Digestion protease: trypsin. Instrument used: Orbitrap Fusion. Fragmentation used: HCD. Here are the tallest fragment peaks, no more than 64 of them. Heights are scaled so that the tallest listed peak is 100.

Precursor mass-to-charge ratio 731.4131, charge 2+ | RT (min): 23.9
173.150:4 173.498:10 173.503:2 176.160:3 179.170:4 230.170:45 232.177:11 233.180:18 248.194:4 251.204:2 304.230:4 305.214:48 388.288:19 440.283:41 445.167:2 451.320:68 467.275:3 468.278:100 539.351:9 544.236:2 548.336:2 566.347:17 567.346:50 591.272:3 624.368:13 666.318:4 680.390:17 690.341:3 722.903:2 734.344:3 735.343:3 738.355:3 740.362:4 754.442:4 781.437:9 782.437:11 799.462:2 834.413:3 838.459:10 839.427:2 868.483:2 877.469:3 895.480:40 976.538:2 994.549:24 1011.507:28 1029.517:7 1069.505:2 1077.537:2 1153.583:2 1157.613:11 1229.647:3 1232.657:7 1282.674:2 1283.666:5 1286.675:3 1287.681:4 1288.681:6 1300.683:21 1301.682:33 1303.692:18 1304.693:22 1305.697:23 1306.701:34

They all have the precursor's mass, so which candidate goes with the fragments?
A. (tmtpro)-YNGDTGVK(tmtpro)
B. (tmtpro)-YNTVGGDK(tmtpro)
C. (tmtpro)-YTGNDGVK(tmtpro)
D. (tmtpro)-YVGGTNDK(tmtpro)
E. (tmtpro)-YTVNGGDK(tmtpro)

Candidate D. b and y ions with a match: 4 for A, 7 for B, 4 for C, 12 for D and 7 for E.

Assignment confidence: secure
Annotated peaks:
  468.278 b1
  451.320 y1
  567.346 b2
  305.214 intact tag
  440.283 a1
  895.480 y6
  1011.507 b7
  994.549 y7
  680.390 y3
  566.347 y2
  624.368 b3
  782.437 b5
  838.459 y5
  781.437 y4
  539.351 a2
  754.442 a5
  877.469 y6-H2O
  548.336 y2-H2O
  976.538 y7-H2O
  722.903 parent-NH3^2